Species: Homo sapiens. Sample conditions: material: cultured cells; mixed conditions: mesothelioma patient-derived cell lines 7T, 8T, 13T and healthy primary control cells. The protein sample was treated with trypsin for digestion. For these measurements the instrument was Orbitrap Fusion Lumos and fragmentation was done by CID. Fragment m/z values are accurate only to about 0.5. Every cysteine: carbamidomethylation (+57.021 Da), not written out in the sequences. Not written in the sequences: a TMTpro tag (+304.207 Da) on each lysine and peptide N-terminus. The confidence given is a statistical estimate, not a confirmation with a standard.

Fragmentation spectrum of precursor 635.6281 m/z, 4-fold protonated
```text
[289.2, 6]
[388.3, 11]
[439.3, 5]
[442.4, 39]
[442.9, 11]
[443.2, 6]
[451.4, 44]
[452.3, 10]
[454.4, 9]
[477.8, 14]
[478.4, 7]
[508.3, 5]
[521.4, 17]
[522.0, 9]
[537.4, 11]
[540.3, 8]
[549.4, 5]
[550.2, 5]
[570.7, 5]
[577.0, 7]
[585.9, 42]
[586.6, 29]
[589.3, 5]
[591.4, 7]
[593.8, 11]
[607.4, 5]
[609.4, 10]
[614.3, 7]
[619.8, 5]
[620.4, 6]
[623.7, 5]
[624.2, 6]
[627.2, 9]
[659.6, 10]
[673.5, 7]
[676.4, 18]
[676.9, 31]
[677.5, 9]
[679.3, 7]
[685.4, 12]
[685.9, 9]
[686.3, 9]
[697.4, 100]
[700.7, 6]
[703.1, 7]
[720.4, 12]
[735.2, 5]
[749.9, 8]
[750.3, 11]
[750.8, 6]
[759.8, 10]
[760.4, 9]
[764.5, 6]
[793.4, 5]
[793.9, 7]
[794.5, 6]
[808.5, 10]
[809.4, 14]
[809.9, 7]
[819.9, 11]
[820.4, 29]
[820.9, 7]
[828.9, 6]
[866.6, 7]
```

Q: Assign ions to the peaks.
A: y1 +K 451.4, y2++ +K 442.4, y3++ +A 477.8, y4++ +S 521.4, b5 808.5, b10++ 685.4, b11++ +E 750.3, b13-H2O++ 819.9, y1 iso1 452.3

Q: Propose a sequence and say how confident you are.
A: GSIFVVFDSIESAKK (very high, 99%)

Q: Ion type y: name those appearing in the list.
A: y1, y2, y3 and y4.

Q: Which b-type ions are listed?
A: b5, b10 and b11.

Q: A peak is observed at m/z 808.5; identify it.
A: Assignment for m/z 808.5: b5, i.e. the first 5 residues (GSIFV), charge 1+.